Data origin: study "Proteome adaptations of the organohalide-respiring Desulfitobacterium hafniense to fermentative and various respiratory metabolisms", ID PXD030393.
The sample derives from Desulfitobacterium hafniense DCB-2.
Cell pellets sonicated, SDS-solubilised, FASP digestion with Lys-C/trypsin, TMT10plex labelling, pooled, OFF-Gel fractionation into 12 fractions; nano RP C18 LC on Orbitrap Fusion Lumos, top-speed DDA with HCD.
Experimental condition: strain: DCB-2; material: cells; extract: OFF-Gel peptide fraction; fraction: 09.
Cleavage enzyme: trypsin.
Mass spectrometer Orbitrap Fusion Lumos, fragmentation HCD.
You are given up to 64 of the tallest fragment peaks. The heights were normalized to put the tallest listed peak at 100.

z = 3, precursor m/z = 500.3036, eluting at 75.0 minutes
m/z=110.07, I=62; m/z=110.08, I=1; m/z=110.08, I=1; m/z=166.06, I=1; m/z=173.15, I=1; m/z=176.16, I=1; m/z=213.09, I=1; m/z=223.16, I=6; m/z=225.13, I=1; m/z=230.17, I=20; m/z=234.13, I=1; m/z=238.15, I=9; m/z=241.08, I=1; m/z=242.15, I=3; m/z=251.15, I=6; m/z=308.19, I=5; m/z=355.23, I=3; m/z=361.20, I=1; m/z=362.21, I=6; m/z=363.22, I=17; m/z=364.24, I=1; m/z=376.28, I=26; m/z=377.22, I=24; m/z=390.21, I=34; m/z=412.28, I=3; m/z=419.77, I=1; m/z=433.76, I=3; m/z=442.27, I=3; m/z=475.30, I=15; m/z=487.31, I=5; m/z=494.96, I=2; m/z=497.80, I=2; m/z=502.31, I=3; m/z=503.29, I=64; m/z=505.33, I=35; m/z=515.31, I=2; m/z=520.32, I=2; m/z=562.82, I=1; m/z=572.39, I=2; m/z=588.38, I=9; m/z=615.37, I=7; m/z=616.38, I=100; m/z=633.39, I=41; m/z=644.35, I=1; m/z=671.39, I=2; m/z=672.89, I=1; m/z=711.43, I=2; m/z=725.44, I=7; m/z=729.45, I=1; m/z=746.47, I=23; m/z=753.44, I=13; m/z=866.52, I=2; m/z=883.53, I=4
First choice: [TMT6plex]-C[Carbamidomethyl]ILHLQEK[TMT6plex]
Chance of being right: 0.99
Modified residues: a TMT 6/10/11-plex tag on the N-terminus, carbamidomethylation on C1 and a TMT 6/10/11-plex tag on K8
Formula: C61[13C]8H117N15[15N]2O17S
Bonds covered: 7 of 7
Source protein: Carboxynorspermidine decarboxylase (Dhaf_1556, B8FP81)
Residues: 222-229
Neutral mass: 1497.889 Da
Peak labels: 110.07 (Imm-H); 223.16 (internal-LH-28); 230.17 (intact tag); 242.15 (internal-LQ); 251.15 (internal-LH); 308.19 (y3-18^2); 362.21 (a1); 364.24 (internal-ILH); 376.28 (y1); 377.22 (b4^2); 390.21 (b1); 433.76 (b5^2); 442.27 (y5^2); 475.30 (a2); 487.31 (y2-18); 497.80 (b6^2); 503.29 (b2); 505.33 (y2); 588.38 (a3); 615.37 (y3-18); 616.38 (b3); 633.39 (y3); 725.44 (a4); 729.45 (y4-17); 746.47 (y4); 753.44 (b4); 866.52 (b5); 883.53 (y5)